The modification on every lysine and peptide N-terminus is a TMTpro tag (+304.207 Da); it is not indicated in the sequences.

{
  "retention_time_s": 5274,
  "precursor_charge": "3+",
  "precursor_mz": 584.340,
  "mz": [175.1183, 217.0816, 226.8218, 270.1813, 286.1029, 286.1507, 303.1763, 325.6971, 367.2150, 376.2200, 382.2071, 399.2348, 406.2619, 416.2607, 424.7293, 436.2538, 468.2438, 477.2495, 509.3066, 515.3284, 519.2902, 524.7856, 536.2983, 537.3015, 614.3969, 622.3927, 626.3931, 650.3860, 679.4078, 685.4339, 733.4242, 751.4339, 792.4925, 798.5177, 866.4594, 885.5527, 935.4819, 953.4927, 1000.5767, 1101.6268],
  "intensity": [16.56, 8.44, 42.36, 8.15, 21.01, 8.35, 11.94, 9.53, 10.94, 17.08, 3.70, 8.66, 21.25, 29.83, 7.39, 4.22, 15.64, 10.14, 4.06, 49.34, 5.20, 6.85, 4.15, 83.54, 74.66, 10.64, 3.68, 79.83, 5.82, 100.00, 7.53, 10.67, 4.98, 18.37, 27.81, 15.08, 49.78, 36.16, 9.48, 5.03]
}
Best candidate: TMITDSLAVVLQR
Estimated probability: 99%
PTMs: only the fixed ones | Elemental formula: C70[13C]7H136N18[15N]2O23S | Calculated mass: 1749.9983 Da | Explained intensity: 81% | Cleavages seen: 12 of 12 | Protein: Beta-galactosidase (lacZ, P00722) | Position in protein: 2-14 | Protein's organism: Escherichia coli | Precursor neutral mass: 1749.998 Da | Order not fixed by the main ion series: none
Identified fragments:
* 175.1183 = y1
* 217.0816 = int(TD)
* 270.1813 = int(AVV)
* 286.1507 = y2-NH3
* 303.1763 = y2
* 399.2348 = y3-NH3
* 406.2619 = b1
* 416.2607 = y3
* 509.3066 = a2
* 515.3284 = y4
* 519.2902 = b2-H2O
* 537.3015 = b2
* 614.3969 = y5
* 622.3927 = a3
* 650.3860 = b3
* 685.4339 = y6
* 733.4242 = b4-H2O
* 751.4339 = b4
* 798.5177 = y7
* 866.4594 = b5
* 885.5527 = y8
* 935.4819 = b6-H2O
* 953.4927 = b6
* 1000.5767 = y9
* 1101.6268 = y10

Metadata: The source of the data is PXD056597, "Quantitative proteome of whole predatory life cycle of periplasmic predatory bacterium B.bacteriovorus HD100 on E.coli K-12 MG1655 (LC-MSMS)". The specimen is from Bdellovibrio bacteriovorus HD100. Conditions of this sample: strain: HD100 and K-12 MG1655; material: cell pellet; genotype: wild type; medium: Ca/HEPES buffer. Digestion of the proteins employed trypsin. Acquisition instrument: Orbitrap Fusion Lumos.